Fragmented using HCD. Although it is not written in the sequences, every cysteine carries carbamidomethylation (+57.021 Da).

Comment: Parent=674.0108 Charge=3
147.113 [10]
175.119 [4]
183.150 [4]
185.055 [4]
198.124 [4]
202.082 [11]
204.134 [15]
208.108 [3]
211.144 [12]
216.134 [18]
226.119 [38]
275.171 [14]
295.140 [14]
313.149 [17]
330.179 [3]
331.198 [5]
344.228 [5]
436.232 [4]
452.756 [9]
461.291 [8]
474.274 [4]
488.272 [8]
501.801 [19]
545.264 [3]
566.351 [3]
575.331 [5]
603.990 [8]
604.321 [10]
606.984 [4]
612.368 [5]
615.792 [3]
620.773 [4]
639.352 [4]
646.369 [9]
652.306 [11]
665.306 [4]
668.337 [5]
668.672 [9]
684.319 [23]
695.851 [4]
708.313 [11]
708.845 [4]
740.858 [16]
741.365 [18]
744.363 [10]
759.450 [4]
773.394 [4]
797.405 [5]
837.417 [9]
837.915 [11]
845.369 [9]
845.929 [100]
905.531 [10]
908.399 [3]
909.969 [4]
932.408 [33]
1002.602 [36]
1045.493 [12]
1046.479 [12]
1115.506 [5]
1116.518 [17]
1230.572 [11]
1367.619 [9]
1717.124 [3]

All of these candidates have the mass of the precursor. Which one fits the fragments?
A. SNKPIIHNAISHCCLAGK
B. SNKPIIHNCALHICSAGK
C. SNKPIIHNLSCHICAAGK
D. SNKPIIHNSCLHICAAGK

A, sequence SNKPIIHNAISHCCLAGK.

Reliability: 0.99
Identified fragments: y_15^2 at 845.929; y_8 at 932.408; y_12^2 at 684.319; y_13^2 iso1 at 741.365; y_10 at 1116.518; b_3-NH3 at 313.149; y_13^2 at 740.858; y_2 at 204.134; y_3 at 275.171; y_9 at 1045.493; internal PI at 211.144; y_6 at 708.313; y_11 at 1230.572; b_2 at 202.082; y_15-NH3^2 iso1 at 837.915; y_1 at 147.113; y_7 at 845.369; y_15-NH3^2 at 837.417; internal PIIHNA at 646.369; p-NH3^3 iso1 at 668.672; y_12 at 1367.619; b_8^2 at 452.756; b_9^2 at 488.272; p-NH3^3 at 668.337; internal PIIHN at 575.331; y_14^2 at 797.405; y_16^3 at 606.984; internal IHNA at 436.232; y_16^2 at 909.969; b_2-NH3 at 185.055; internal PI-CO at 183.150; y_11^2 at 615.792; b_3 at 330.179